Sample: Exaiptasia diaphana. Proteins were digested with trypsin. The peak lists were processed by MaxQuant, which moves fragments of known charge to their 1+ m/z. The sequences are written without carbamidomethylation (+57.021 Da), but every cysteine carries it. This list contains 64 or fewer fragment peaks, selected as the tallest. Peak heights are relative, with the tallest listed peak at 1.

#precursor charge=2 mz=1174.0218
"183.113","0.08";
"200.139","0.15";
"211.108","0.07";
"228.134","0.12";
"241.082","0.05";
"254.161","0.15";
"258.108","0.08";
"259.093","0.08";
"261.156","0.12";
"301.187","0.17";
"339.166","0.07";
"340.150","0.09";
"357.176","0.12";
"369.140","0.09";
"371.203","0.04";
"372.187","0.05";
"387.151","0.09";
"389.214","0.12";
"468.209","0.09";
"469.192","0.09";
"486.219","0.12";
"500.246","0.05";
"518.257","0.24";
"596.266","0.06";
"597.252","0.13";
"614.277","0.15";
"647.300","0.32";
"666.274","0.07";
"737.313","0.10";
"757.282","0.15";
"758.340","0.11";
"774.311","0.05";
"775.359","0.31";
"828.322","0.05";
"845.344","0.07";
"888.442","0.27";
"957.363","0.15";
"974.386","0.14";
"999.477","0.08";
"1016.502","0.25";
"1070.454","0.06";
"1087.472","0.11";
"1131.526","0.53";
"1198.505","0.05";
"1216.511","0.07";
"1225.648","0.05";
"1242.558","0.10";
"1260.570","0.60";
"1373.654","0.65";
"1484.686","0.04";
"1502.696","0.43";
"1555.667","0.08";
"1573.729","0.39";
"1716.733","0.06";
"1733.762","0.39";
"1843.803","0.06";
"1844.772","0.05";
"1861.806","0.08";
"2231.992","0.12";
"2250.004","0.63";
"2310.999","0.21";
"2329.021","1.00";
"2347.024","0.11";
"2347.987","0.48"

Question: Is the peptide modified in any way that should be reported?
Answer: No modification to report.

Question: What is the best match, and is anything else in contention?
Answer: QVEEQCAELEDQLQEEQNK
Certainty: 99%

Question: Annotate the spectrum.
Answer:
- 261.156: y_2
- 389.214: y_3
- 518.257: y_4
- 647.300: y_5
- 775.359: y_6
- 888.442: y_7
- 1016.502: y_8
- 1131.526: y_9
- 1260.570: y_10
- 1373.654: y_11
- 1502.696: y_12
- 1573.729: y_13
- 1733.762: y_14
- 1861.806: y_15
- 228.134: b_2
- 357.176: b_3
- 486.219: b_4
- 614.277: b_5
- 774.311: b_6
- 845.344: b_7
- 974.386: b_8
- 1087.472: b_9
- 1216.511: b_10
- 371.203: y_3-H2O
- 372.187: y_3-NH3
- 500.246: y_4-H2O
- 999.477: y_8-NH3
- 1242.558: y_10-H2O
- 1484.686: y_12-H2O
- 1716.733: y_14-NH3
- 1843.803: y_15-H2O
- 211.108: b_2-NH3
- 339.166: b_3-H2O
- 340.150: b_3-NH3
- 468.209: b_4-H2O
- 469.192: b_4-NH3
- 596.266: b_5-H2O
- 597.252: b_5-NH3
- 757.282: b_6-NH3
- 828.322: b_7-NH3
- 957.363: b_8-NH3
- 1070.454: b_9-NH3
- 1198.505: b_10-H2O
- 1555.667: b_13-NH3
- 200.139: a_2
- 2347.024: p
- 241.082: internal EE-H2O
- 258.108: internal EQ
- 259.093: internal EE
- 369.140: internal EEQ-H2O
- 387.151: internal EEQ

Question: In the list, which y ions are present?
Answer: y2, y3, y4, y5, y6, y7, y8, y9, y10, y11, y12, y13, y14 and y15.

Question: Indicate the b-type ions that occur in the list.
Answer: b2, b3, b4, b5, b6, b7, b8, b9 and b10.

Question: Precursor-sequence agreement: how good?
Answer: Theoretical m/z 1174.0214; mass error +0.4 ppm.